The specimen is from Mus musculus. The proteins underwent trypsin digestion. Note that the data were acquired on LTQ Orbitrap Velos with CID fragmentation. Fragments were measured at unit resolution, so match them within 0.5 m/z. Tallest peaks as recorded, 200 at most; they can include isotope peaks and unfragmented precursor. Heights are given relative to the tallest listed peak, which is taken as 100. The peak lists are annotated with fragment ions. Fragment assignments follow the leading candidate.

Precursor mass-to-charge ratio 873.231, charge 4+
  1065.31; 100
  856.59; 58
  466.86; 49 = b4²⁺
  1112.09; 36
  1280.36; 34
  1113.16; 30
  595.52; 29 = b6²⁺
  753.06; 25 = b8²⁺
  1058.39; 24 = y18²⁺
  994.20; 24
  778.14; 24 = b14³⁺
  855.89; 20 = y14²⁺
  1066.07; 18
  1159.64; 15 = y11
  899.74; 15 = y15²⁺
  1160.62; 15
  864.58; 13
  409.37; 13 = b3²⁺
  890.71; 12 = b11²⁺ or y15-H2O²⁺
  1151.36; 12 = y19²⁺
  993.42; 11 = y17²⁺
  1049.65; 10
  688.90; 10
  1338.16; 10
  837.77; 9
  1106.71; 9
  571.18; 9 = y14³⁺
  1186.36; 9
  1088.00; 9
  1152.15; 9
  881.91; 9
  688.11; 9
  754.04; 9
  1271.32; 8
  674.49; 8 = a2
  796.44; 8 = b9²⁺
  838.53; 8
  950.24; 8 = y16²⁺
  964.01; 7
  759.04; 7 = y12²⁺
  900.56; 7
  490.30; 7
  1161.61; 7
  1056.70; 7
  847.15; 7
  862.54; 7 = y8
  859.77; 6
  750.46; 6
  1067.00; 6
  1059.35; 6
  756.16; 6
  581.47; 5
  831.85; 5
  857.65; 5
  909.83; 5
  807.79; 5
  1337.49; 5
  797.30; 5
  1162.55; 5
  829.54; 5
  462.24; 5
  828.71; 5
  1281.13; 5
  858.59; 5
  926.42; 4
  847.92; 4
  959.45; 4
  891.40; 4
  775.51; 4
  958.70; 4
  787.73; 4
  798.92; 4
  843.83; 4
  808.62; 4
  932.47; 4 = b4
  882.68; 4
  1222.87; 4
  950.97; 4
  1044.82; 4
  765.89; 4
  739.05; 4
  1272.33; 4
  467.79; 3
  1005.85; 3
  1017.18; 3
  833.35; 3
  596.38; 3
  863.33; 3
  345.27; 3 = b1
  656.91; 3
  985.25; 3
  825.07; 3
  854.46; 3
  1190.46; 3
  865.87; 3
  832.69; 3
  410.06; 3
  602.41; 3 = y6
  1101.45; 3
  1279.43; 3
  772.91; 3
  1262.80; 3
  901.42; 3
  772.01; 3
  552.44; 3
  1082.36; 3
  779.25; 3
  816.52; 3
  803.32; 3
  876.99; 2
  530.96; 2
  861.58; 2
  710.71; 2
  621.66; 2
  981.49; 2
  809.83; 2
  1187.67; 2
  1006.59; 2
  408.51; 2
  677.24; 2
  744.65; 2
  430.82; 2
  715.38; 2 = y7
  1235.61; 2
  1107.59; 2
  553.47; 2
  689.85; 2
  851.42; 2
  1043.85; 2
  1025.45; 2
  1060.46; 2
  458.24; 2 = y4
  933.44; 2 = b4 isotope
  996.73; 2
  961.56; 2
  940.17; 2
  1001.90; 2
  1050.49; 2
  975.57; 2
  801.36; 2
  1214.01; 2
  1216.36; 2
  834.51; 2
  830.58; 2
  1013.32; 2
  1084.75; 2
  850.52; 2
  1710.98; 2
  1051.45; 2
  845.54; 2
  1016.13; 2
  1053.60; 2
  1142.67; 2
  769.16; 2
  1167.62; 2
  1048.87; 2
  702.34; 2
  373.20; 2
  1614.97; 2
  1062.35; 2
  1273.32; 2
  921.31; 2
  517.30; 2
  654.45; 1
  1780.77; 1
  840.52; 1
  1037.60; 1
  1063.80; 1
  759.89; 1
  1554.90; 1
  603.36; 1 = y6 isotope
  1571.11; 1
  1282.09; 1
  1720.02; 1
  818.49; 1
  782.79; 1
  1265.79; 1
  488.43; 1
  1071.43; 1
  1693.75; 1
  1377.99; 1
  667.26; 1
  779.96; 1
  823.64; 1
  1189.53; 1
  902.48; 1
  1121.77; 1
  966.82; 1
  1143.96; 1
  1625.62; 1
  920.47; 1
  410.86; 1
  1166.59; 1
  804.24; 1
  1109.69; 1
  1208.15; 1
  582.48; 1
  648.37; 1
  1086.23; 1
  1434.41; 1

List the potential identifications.
- [TMT6plex]-DK[TMT6plex]DDQEWESTSPPK[TMT6plex]PTVFISGVIAR | 99%

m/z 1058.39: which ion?
Ion: y18²⁺. m/z: 1058.39. Corresponds to the last 18 residues (ESTSPPKPTVFISGVIAR), charge 2+.

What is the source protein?
Death-associated protein 1 (Dap, Q91XC8), residues 41 to 65.

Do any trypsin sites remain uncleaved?
Yes; the enzyme missed 1, after K2.

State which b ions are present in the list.
b1, b3, b4, b6, b8, b9 and b14.